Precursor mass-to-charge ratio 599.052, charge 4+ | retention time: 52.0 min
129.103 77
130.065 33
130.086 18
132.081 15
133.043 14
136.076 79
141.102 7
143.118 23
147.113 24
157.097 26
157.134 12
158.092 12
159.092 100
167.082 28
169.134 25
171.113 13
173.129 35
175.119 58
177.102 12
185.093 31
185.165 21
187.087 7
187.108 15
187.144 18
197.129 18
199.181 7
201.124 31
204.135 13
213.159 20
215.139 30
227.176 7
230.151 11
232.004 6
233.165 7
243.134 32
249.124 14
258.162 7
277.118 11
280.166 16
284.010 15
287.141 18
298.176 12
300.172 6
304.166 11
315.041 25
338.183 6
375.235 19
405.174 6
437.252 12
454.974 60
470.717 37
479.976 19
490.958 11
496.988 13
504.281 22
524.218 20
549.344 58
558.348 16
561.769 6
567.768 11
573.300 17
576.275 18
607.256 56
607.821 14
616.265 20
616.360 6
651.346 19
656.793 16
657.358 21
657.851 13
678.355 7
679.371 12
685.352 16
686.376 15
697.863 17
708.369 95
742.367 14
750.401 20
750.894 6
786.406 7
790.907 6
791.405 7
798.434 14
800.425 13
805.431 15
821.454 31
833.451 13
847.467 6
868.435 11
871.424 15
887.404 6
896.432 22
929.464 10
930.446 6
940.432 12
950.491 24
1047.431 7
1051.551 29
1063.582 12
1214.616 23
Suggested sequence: RH[+15.9949]EFTAEC[+57.0215]PSVLELGFETVR
Probability: 60%
Neutral mass: 2392.179 Da
Annotated peaks: C(cam) immonium = 133.043; y1-NH3 = 158.092; y1 = 175.119; y3 = 375.235; y4 = 504.281; b8++ = 524.218; b10-H2O++ = 607.256; b10++ = 616.265; y5 = 651.346; b11-H2O++ = 656.793; y6 = 708.369; y7 = 821.454; b7 = 887.404; y8 = 950.491; b8 = 1047.431; y9 = 1063.582

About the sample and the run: The origin of the sample is Homo sapiens. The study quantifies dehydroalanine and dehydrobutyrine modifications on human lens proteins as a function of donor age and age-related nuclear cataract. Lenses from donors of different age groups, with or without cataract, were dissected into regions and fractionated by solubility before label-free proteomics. Experimental condition: material: lens fiber cells; extract: urea-insoluble fraction; lens region: outer nucleus. Protein digestion was performed with trypsin. Run on Q Exactive, fragmented with HCD.